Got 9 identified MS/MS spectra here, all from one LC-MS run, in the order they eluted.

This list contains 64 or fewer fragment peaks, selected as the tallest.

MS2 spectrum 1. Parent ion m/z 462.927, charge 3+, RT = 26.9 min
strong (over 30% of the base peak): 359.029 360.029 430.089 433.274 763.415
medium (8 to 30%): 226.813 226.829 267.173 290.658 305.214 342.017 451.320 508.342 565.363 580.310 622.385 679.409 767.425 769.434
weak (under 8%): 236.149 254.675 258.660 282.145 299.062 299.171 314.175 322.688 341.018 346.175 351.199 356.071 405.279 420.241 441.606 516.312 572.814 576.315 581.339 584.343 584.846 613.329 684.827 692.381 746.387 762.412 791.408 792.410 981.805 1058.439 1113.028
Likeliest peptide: [+304.2071]-QM[+15.9949]QGGGGK[+304.2071]
Conf.: secure, 99%
Modified residues: a TMTpro tag on the N-terminus, oxidation on M2 and a TMTpro tag on K8
Theoretical neutral mass: 1385.7582 Da
Residues whose order the peaks leave open: none
Labelled peaks:
254.675 → y2²⁺
305.214 → cleaved tag
405.279 → a1
433.274 → b1
451.320 → y1
508.342 → y2
516.312 → b2-CH4SO
565.363 → y3
580.310 → b2
622.385 → y4
679.409 → y5

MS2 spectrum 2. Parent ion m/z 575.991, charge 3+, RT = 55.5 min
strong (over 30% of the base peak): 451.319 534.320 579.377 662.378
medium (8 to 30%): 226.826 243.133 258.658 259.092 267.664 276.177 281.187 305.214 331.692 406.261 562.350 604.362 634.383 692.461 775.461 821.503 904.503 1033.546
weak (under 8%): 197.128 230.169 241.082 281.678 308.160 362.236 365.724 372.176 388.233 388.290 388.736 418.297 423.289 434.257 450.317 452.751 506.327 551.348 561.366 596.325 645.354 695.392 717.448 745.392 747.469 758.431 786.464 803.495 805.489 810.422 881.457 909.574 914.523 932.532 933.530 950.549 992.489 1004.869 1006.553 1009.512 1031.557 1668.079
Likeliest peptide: [+304.2071]-ELGIQADVANVHR
Conf.: probable, 90%
Modified residues: a TMTpro tag on the N-terminus
Theoretical neutral mass: 1724.9494 Da
Residues whose order the peaks leave open: L2-G3, A9-R13
Labelled peaks:
305.214 → cleaved tag
406.261 → a1
434.257 → b1
596.325 → y5
604.362 → b3
695.392 → y6
717.448 → b4
810.422 → y7
881.457 → y8
992.489 → y9-NH3
1009.512 → y9
1031.557 → b7

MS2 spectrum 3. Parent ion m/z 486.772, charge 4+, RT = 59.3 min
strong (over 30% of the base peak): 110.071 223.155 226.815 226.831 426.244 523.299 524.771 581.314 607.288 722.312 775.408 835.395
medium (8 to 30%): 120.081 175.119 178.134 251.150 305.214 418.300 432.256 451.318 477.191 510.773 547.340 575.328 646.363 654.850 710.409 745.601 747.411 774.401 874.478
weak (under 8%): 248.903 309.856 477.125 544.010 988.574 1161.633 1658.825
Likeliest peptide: [+304.2071]-RNETNELFIPPGPR
Conf.: probable, 90%
Modified residues: a TMTpro tag on the N-terminus
Theoretical neutral mass: 1943.0549 Da
Residues whose order the peaks leave open: R1-E6, P11-P13
Labelled peaks:
120.081 → immonium F
175.119 → y1
305.214 → cleaved tag
426.244 → y4
523.299 → y5
524.771 → b6²⁺
581.314 → b7²⁺
654.850 → b8²⁺

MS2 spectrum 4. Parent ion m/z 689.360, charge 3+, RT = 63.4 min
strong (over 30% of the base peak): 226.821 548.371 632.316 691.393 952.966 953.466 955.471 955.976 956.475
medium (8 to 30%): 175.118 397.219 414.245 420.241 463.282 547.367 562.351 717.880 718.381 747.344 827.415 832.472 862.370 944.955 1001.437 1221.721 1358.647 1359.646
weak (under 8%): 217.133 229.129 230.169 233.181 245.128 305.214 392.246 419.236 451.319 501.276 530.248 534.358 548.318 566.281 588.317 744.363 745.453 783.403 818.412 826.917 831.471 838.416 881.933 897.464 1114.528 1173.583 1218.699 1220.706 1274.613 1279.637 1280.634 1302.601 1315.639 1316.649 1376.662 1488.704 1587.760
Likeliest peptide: [+304.2071]-SAVEPFIRDDMSPAAR
Conf.: secure, 99%
Modified residues: a TMTpro tag on the N-terminus
Theoretical neutral mass: 2065.0587 Da
Residues whose order the peaks leave open: P5-F6, I7-R8, P13-A15
Labelled peaks:
175.118 → y1
229.129 → y2-NH3
305.214 → cleaved tag
392.246 → b1
397.219 → y4-NH3
414.245 → y4
463.282 → b2
501.276 → y5
534.358 → a3
562.351 → b3
566.281 → y10²⁺
632.316 → y6
691.393 → b4
717.880 → b10²⁺
718.381 → b10²⁺ 13C
744.363 → int(PFIRDD)
747.344 → y7
783.403 → b11²⁺
826.917 → b12²⁺
862.370 → y8
1001.437 → y9-NH3
1114.528 → y10-NH3
1358.647 → y12-NH3
1359.646 → y12-NH3 13C

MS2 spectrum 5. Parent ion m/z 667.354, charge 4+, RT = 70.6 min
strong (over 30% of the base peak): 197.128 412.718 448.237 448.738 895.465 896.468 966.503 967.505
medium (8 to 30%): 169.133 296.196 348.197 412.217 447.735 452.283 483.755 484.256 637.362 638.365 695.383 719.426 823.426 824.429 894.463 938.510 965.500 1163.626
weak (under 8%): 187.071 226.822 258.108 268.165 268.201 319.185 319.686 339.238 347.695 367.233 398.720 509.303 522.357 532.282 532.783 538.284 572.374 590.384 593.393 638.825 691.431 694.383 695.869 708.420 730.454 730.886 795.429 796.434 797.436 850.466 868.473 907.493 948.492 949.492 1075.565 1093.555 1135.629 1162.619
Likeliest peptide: [+304.2071]-LATEMGADLAINSHTEDAAK[+304.2071]
Conf.: probable, 90%
Modified residues: a TMTpro tag on the N-terminus and a TMTpro tag on K20
Theoretical neutral mass: 2665.3878 Da
Residues whose order the peaks leave open: L1-T3, A7-D8, A10-I11, N12-S13, T15-E16, A19-K20
Labelled peaks:
522.357 → y2
538.284 → y7²⁺
572.374 → b3-H2O
590.384 → b3
593.393 → y3
638.825 → y9²⁺
691.431 → a4
708.420 → y4
719.426 → b4
730.886 → y11²⁺
850.466 → b5
907.493 → b6
938.510 → y6
1075.565 → y7
1093.555 → b8

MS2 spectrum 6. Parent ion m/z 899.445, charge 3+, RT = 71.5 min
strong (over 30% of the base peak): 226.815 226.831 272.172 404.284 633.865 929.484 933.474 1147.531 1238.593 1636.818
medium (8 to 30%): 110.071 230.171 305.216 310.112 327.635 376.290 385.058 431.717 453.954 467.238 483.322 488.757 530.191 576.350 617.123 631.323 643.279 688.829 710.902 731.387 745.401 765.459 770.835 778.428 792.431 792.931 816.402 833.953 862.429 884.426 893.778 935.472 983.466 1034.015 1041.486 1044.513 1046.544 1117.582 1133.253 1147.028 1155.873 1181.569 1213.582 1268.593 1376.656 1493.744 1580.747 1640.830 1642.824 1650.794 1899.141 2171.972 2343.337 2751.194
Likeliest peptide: [+304.2071]-VPDDMAIAGFHGHDIGQVMEPR
Conf.: secure, 99%
Modified residues: a TMTpro tag on the N-terminus
Theoretical neutral mass: 2695.3171 Da
Residues whose order the peaks leave open: P2-D4, G9-H11, G16-Q17, V18-E20, P21-R22
Labelled peaks:
110.071 → immonium H
272.172 → y2
305.216 → cleaved tag
310.112 → int(GHD)
376.290 → a1
404.284 → b1
483.322 → b2-H2O
530.191 → int(PDDMA)
631.323 → y5
643.279 → int(PDDMAI)
731.387 → b4
816.402 → y7
862.429 → b5
884.426 → b14²⁺
893.778 → prec-NH3³⁺
929.484 → y8
933.474 → b6
983.466 → y18²⁺
1044.513 → y9
1046.544 → b7
1117.582 → b8
1147.028 → y21²⁺
1181.569 → y10
1238.593 → y11
1650.794 → y15

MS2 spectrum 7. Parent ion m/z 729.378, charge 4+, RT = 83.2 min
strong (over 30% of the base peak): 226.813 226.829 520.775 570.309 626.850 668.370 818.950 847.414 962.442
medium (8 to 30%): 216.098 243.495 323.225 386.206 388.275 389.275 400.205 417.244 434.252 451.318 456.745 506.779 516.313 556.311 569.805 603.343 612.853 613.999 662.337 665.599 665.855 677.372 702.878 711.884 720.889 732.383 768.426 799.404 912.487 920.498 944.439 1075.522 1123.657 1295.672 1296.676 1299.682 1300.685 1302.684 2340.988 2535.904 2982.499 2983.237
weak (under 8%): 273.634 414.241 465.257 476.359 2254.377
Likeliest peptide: [+304.2071]-NNEHIQVITSLTNALDDESVIER
Conf.: probable, 90%
Modified residues: a TMTpro tag on the N-terminus
Theoretical neutral mass: 2913.5004 Da
Residues whose order the peaks leave open: N1-E3, L11-A14, I21-R23
Labelled peaks:
216.098 → int(TN)
400.205 → b4²⁺
417.244 → y3
456.745 → b5²⁺
516.313 → y4
520.775 → b6²⁺
570.309 → b7²⁺
603.343 → y5
626.850 → b8²⁺
662.337 → b3
668.370 → b9-H2O²⁺
677.372 → b9²⁺
711.884 → b10-H2O²⁺
720.889 → b10²⁺
732.383 → y6
768.426 → b11-H2O²⁺
799.404 → b4
818.950 → b12-H2O²⁺
847.414 → y7
912.487 → b5
920.498 → b14²⁺
944.439 → y8-H2O
962.442 → y8
1075.522 → y9

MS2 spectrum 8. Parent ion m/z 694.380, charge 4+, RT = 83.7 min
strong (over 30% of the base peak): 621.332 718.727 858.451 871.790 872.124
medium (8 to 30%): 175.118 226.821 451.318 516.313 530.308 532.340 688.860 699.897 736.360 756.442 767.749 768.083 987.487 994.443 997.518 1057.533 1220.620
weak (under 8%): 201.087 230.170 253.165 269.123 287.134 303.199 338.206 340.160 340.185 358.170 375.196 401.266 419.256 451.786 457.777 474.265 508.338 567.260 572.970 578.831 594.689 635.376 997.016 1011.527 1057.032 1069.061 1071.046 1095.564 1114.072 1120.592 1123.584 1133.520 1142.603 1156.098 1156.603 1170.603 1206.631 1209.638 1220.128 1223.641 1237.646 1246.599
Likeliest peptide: [+304.2071]-NLLREEPLEILREEDFVAER
Conf.: secure, 99%
Modified residues: a TMTpro tag on the N-terminus
Theoretical neutral mass: 2773.4935 Da
Residues whose order the peaks leave open: L3-R4, L11-R12, A18-E19
Labelled peaks:
175.118 → y1
201.087 → int(AE)
287.134 → y2-NH3
340.185 → int(EPL)
358.170 → y3-NH3
375.196 → y3
401.266 → b4²⁺
419.256 → b1
474.265 → y4
530.308 → b6²⁺
532.340 → b2
567.260 → y9-NH3²⁺
578.831 → b7²⁺
621.332 → y5
635.376 → b8²⁺
688.860 → y11²⁺
699.897 → b9²⁺
718.727 → b15³⁺
736.360 → y6
756.442 → b10²⁺
767.749 → b16³⁺
768.083 → b16³⁺ 13C
858.451 → y14²⁺
987.487 → y16²⁺
994.443 → y8
1057.032 → y17-NH3²⁺
1057.533 → y17-NH3²⁺ 13C
1133.520 → y9-NH3
1142.603 → b16-NH3²⁺
1246.599 → y10-NH3

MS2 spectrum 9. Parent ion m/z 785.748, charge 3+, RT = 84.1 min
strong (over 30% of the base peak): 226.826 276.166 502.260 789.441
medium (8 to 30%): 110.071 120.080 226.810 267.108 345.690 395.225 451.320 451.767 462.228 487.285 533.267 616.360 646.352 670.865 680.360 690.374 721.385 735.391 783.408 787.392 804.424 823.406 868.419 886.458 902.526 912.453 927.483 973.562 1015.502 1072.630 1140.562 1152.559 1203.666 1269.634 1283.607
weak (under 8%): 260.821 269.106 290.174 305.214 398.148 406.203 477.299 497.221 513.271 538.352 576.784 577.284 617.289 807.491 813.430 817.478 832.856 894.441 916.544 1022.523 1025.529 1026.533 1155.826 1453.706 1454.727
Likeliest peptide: [+304.2071]-EQQVIAVMHEVGLDPETR
Conf.: secure, 99%
Modified residues: a TMTpro tag on the N-terminus
Theoretical neutral mass: 2354.2225 Da
Residues whose order the peaks leave open: E1-Q3, P15-E16, T17-R18
Labelled peaks:
110.071 → immonium H
267.108 → int(HE)
269.106 → int(MH)
276.166 → y2
305.214 → cleaved tag
398.148 → int(MHE)
502.260 → y4
576.784 → y10²⁺
577.284 → y10²⁺ 13C
617.289 → y5
670.865 → b9²⁺
690.374 → b3
735.391 → b10²⁺
787.392 → y7
789.441 → b4
804.424 → b12-H2O²⁺
813.430 → b12²⁺
886.458 → y8
902.526 → b5
927.483 → b14²⁺
973.562 → b6
1015.502 → y9
1072.630 → b7
1152.559 → y10
1203.666 → b8
1283.607 → y11
1453.706 → y13
Further peaks fit a co-eluting peptide: [+304.2071]-MLDM[+15.9949]GFAQDIEHIAGETR, 3+, precursor 785.39. Ions: y4 462.228, y5 533.267, y6 646.352, y7 783.408, b5 868.419, y8 912.453, y9 1025.529, y10 1140.562

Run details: Proteins were cut into peptides with trypsin. Which instrument? Orbitrap Fusion Lumos.